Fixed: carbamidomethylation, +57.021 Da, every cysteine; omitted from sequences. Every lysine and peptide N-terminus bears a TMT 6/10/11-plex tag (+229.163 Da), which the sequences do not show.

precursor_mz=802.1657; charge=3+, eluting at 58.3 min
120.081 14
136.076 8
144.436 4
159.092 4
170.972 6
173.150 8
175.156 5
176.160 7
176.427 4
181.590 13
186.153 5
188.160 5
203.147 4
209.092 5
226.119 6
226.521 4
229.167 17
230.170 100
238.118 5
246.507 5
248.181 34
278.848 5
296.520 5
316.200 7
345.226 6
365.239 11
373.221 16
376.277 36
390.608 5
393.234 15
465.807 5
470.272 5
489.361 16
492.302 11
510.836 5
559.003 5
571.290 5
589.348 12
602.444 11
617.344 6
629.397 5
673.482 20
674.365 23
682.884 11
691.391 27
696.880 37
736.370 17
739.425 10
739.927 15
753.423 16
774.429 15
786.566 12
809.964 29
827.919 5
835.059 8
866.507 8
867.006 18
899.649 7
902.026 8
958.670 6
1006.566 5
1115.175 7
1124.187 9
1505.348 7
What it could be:
1. YVEDGKNQLLLALLK, near certain, 99%
PTMs: only the fixed ones; Molecular formula: C103[13C]12H193N22[15N]3O29; Calculated mass: 2403.4710 Da; Precursor mass error: +1.8 ppm; Bonds covered: 10 of 14; Observed mass: 2403.475 Da; Order taken from the database: E3-D4, G5-Q8
Peaks accounted for:
120.081 14 unassigned
136.076 8 immonium Y
144.436 4 unassigned
159.092 4 unassigned
170.972 6 unassigned
173.150 8 unassigned
175.156 5 unassigned
176.160 7 unassigned
176.427 4 unassigned
181.590 13 unassigned
186.153 5 unassigned
188.160 5 unassigned
203.147 4 unassigned
209.092 5 unassigned
226.119 6 unassigned
226.521 4 unassigned
229.167 17 unassigned
230.170 100 tag ion
238.118 5 unassigned
246.507 5 unassigned
248.181 34 unassigned
278.848 5 unassigned
296.520 5 unassigned
316.200 7 unassigned
345.226 6 unassigned
365.239 11 a1
373.221 16 unassigned
376.277 36 y1
390.608 5 unassigned
393.234 15 b1
465.807 5 unassigned
470.272 5 unassigned
489.361 16 y2
492.302 11 b2
510.836 5 unassigned
559.003 5 unassigned
571.290 5 unassigned
589.348 12 unassigned
602.444 11 y3
617.344 6 unassigned
629.397 5 unassigned
673.482 20 y4
674.365 23 unassigned
682.884 11 unassigned
691.391 27 unassigned
696.880 37 b8^2
736.370 17 b4
739.425 10 unassigned
739.927 15 unassigned
753.423 16 b9^2
774.429 15 unassigned
786.566 12 y5
809.964 29 b10^2
827.919 5 unassigned
835.059 8 y11^2
866.507 8 b11^2
867.006 18 unassigned
899.649 7 y6
902.026 8 b12^2
958.670 6 unassigned
1006.566 5 unassigned
1115.175 7 unassigned
1124.187 9 unassigned
1505.348 7 unassigned

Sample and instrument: This one is from Rattus norvegicus. Recorded for this sample: material: whole brain. The digesting enzyme was trypsin. The fragmentation method was HCD, and the measurements were made on Orbitrap Fusion.